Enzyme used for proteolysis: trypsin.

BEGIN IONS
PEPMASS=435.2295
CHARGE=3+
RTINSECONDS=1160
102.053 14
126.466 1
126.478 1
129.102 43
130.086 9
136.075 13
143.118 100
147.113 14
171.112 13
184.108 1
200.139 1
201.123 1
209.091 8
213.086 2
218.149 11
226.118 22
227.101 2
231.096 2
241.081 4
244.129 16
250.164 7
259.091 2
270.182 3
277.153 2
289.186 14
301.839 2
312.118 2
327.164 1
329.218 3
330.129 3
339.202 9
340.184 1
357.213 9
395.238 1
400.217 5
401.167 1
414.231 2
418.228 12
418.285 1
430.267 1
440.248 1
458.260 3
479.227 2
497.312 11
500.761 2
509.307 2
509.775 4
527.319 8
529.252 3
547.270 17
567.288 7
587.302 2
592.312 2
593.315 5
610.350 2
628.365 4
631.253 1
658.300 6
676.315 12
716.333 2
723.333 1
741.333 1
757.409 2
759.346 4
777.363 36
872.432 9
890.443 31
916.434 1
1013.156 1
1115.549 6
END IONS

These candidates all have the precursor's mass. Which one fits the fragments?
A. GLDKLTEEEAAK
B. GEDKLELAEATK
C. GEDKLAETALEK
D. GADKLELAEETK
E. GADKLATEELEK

Answer: A (GLDKLTEEEAAK). Matching b and y ions: 15 for A, 1 for B, 1 for C, 1 for D and 1 for E.

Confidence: 0.99
Peak assignments: 102.053 [immonium E] | 129.102 [y(1)-H2O+] | 130.086 [y(1)-NH3+] | 143.118 [a(2)+] | 147.113 [y(1)+] | 171.112 [b(2)+] | 200.139 [y(2)-H2O+] | 201.123 [y(2)-NH3+] | 213.086 [int TE-H2O] | 218.149 [y(2)+] | 231.096 [int TE] | 241.081 [int EE-H2O] | 244.129 [int DK] | 259.091 [int EE] | 289.186 [y(3)+] | 312.118 [int EEA-H2O] | 330.129 [int EEA] | 340.184 [y(9)+++] | 357.213 [int LDK] | 400.217 [y(4)-H2O+] | 401.167 [int EEAA] | 414.231 [b(4)+] | 418.228 [y(4)+] | 458.260 [int DKLT] | 500.761 [y(9)-H2O++] | 509.307 [b(5)-H2O+] | 509.775 [y(9)++] | 527.319 [b(5)+] | 529.252 [y(5)-H2O+] | 547.270 [y(5)+] | 567.288 [y(10)++] | 610.350 [b(6)-H2O+] | 628.365 [b(6)+] | 658.300 [y(6)-H2O+] | 676.315 [y(6)+] | 757.409 [b(7)+] | 759.346 [y(7)-H2O+] | 777.363 [y(7)+] | 872.432 [y(8)-H2O+] | 890.443 [y(8)+] | 1115.549 [y(10)-H2O+]